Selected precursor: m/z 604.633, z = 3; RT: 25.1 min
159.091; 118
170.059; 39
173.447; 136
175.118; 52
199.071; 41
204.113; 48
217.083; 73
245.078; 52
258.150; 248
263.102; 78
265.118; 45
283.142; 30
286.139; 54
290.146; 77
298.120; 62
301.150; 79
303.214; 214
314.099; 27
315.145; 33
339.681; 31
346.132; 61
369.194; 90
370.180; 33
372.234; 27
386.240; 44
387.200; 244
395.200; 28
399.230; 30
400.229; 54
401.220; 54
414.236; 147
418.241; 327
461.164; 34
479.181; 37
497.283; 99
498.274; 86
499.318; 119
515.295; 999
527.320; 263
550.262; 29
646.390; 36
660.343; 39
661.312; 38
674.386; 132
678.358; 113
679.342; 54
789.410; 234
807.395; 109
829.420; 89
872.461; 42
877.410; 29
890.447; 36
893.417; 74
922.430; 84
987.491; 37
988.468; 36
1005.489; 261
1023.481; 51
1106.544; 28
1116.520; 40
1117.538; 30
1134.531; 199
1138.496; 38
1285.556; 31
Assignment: KGDIIFDTDEYPNR[Deamidated]K
ID confidence: fairly high, 90%
Modifications: citrullination on R14
Share of listed intensity explained: 69%
Backbone bonds with an ion: 10 of 14
Protein match: Acetyl-CoA C-acetyltransferase (atoB, D5RE94)
Taxon: Fusobacterium nucleatum
Observed mass: 1810.877 Da
What each peak is: int DT-H2O (199.071) | int DT (217.083) | int DE (245.078) | y4²⁺ (258.150) | int FD (263.102) | b3-H2O (283.142) | int GDI (286.139) | b3 (301.150) | y5²⁺ (339.681) | a4 (386.240) | y6-H2O²⁺ (395.200) | y3-H2O (400.229) | y3-NH3 (401.220) | b4 (414.236) | y3 (418.241) | int FDTD (479.181) | y4-H2O (497.283) | y4-NH3 (498.274) | y4 (515.295) | b5 (527.320) | a6 (646.390) | b6 (674.386) | y5 (678.358) | b7 (789.410) | y6 (807.395) | b8-H2O (872.461) | b8 (890.447) | y7 (922.430) | b9-H2O (987.491) | b9-NH3 (988.468) | b9 (1005.489) | y8 (1023.481) | b10-H2O (1116.520) | b10 (1134.531) | y9 (1138.496) | y10 (1285.556)

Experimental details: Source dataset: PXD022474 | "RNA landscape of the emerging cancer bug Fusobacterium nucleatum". Sample from Fusobacterium nucleatum subsp. nucleatum ATCC 23726. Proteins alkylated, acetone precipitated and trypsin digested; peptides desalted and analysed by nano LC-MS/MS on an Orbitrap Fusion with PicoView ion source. The sample: strain: ATCC 23726. Proteins were proteolysed with trypsin. The instrument in this experiment was Orbitrap Fusion; ions were fragmented by HCD.